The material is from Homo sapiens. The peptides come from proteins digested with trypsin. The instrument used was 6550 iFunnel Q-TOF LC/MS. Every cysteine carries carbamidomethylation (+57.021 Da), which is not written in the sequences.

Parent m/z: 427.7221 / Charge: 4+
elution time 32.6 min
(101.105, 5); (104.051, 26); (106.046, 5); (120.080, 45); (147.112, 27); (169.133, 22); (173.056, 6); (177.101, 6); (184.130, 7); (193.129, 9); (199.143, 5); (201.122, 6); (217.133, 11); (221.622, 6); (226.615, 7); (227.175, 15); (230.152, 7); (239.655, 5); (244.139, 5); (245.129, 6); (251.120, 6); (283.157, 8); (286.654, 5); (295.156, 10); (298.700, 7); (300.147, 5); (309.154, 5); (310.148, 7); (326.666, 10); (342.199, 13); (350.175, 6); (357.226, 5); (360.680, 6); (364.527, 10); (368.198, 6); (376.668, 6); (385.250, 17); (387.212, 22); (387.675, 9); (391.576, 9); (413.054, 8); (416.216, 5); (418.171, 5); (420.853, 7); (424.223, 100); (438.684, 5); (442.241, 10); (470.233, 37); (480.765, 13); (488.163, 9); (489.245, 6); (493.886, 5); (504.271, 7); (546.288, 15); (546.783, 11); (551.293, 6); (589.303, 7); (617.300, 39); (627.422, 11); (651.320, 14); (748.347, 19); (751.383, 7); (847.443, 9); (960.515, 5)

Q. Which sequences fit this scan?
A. SRPEFMLPVHFYGK
Estimated confidence: almost certain
Not ruled out: none in contention

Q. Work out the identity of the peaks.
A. y7++ (424.223) | immonium F (120.080) | b5 (617.300) | b4 (470.233) | y1 (147.112) | immonium M (104.051) | b6 (748.347) | y9++ (546.288) | y5 (651.320) | y8++ (480.765) | a4 (442.241) | y9+++ (364.527) | y7 (847.443) | a5 (589.303) | b4-H2O++ (226.615) | internal ML (245.129) | b5-H2O++ (300.147) | y8 (960.515) | immonium K (101.105) | b5++ (309.154) | b2 (244.139)

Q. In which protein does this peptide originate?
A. Glycogen phosphorylase, liver form (PYGL, P06737), residues 193 to 206.

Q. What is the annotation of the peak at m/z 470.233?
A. For m/z 470.233, the assignment is b4: the first 4 residues (SRPE), charge 1+.

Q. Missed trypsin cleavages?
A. No site was missed.

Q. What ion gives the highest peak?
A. That's y7++ at m/z 424.223, in other words the last 7 residues (PVHFYGK), charge 2+.